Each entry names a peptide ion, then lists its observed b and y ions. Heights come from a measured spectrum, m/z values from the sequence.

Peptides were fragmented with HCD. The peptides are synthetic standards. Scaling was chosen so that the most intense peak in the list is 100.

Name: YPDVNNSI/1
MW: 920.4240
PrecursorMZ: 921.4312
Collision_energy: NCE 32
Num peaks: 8
261.123 20 b2
376.150 100 b3
447.220 71 y4
475.219 47 b4
589.262 33 b5
703.305 25 b6
758.368 20 y7
790.337 16 b7

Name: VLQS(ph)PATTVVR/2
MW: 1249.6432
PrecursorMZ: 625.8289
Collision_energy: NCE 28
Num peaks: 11
175.119 14 y1
213.160 25 b2
274.187 10 y2
372.224 8 y7^2+
373.256 13 y3
474.303 24 y4
519.753 31 y9^2+
575.351 23 y5
646.388 11 y6
743.441 100 y7
910.439 29 y8

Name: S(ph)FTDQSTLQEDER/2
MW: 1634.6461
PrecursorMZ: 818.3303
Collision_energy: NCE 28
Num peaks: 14
175.119 13 y1
304.162 46 y2
315.074 14 b2
416.122 10 b3
419.188 17 y3
548.231 32 y4
661.297 7 y11^2+
676.290 52 y5
789.374 45 y6
890.421 46 y7
977.453 100 y8
1105.512 44 y9
1220.539 43 y10
1321.587 12 y11

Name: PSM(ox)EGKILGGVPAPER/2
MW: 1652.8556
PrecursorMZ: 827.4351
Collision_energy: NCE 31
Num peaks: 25
175.119 28 y1
185.092 5 b2
332.127 8 b3
401.214 18 y3
461.170 13 b4
472.251 5 y4
518.192 3 b5
568.843 3 y11^2+
569.304 82 y5
597.354 3 y12^2+
646.286 18 b6
668.373 8 y6
725.394 18 y7
735.393 13 y14^2+
759.371 13 b7
778.909 10 y15^2+
782.416 90 y8
872.455 8 b8
895.500 100 y9
986.498 5 b10
1008.584 72 y10
1085.566 8 b11
1136.679 15 y11
1193.700 31 y12
1322.743 13 y13

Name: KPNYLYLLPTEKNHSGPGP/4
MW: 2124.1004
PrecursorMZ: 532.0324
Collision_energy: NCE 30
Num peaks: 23
116.071 8 y1
173.092 7 y2
226.155 3 b2
270.145 5 y3
327.166 3 y4
374.184 4 y11^3+
414.198 1 y5
446.750 3 b7^2+
461.723 3 y9^2+
512.246 8 y10^2+
551.257 3 y6
560.773 100 y11^2+
616.345 25 b5
617.315 23 y12^2+
665.300 1 y7
673.857 10 y13^2+
755.388 8 y14^2+
779.409 29 b6
793.395 3 y8
892.493 32 b7
922.438 4 y9
1023.485 4 y10
1120.538 7 y11

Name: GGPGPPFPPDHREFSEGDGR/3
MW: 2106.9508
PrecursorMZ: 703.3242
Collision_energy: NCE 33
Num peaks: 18
175.119 18 y1
212.103 11 b3
232.140 53 y2
269.124 20 b4
366.177 11 b5
404.189 7 y4
595.271 100 y10^2+
610.298 12 b7
652.784 5 y11^2+
701.311 7 y12^2+
749.837 59 y13^2+
767.332 5 y7
823.371 14 y14^2+
871.898 74 y15^2+
920.424 41 y16^2+
948.935 31 y17^2+
997.461 3 y18^2+
1189.534 5 y10

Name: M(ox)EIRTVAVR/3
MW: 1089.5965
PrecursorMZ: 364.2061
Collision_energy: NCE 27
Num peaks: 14
175.119 30 y1
273.639 3 b4^2+
274.187 17 y2
277.085 3 b2
324.163 3 b5^2+
345.224 100 y3
351.224 38 y6^2+
390.169 29 b3
407.767 95 y7^2+
409.215 2 b7^2+
444.293 13 y4
472.288 62 y8^2+
545.341 14 y5
647.318 3 b5

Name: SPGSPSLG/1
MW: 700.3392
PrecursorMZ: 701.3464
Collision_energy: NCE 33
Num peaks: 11
185.092 36 b2
189.123 9 y2
242.114 21 b3
276.155 9 y3
329.146 33 b4
373.208 100 y4
426.198 5 b5
460.240 8 y5
513.230 8 b6
614.314 12 y7
626.314 10 b7

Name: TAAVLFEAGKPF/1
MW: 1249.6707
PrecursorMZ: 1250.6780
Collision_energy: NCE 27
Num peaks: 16
244.129 29 b3
263.139 34 y2
343.198 76 b4
391.234 27 y3
448.255 34 y4
456.282 100 b5
519.293 39 y5
603.350 65 b6
648.335 28 y6
732.393 97 b7
795.404 16 y7
803.430 96 b8
860.451 52 b9
908.488 16 y8
988.546 76 b10
1085.599 32 b11